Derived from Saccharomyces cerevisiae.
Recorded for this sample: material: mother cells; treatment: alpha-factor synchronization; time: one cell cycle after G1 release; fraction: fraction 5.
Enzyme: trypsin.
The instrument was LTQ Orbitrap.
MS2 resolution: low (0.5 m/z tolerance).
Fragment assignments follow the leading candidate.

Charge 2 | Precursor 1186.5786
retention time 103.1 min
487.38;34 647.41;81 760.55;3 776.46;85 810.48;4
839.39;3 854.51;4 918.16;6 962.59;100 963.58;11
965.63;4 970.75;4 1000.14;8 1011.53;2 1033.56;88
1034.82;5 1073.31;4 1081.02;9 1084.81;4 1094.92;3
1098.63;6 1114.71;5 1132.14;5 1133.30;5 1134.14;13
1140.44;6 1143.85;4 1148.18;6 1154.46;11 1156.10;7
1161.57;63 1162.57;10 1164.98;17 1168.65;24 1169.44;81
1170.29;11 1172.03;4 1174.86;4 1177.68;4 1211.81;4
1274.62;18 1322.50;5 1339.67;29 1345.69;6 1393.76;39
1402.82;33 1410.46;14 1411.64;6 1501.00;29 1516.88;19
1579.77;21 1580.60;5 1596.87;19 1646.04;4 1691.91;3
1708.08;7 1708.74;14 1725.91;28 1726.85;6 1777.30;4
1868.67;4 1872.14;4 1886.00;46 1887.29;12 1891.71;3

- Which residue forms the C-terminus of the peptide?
  Arginine, symbol R.

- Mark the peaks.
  {"487.38": "y4", "647.41": "y5", "776.46": "y6", "839.39": "b7-NH3", "962.59": "y7", "963.58": "y7 M+1", "970.75": "b8", "1033.56": "y8", "1073.31": "y18++", "1098.63": "b10", "1161.57": "y9", "1162.57": "y9 M+1", "1177.68": "precursor-H2O++", "1211.81": "b11", "1274.62": "y10", "1339.67": "b12", "1345.69": "y11", "1393.76": "b13-NH3", "1402.82": "y12", "1516.88": "y13", "1579.77": "b14-NH3", "1580.60": "b14-NH3 M+1", "1596.87": "b14", "1708.08": "b15-H2O", "1708.74": "b15-NH3", "1725.91": "b15", "1726.85": "b15 M+1", "1872.14": "y16", "1886.00": "b16"}

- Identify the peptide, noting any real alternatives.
  QVIC(cam)LLENGALQAWEC(cam)PTNR
Confidence in the match: 99%

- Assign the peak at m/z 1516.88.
  What appears at m/z 1516.88 is y13, namely the last 13 residues (NGALQAWECPTNR), charge 1+.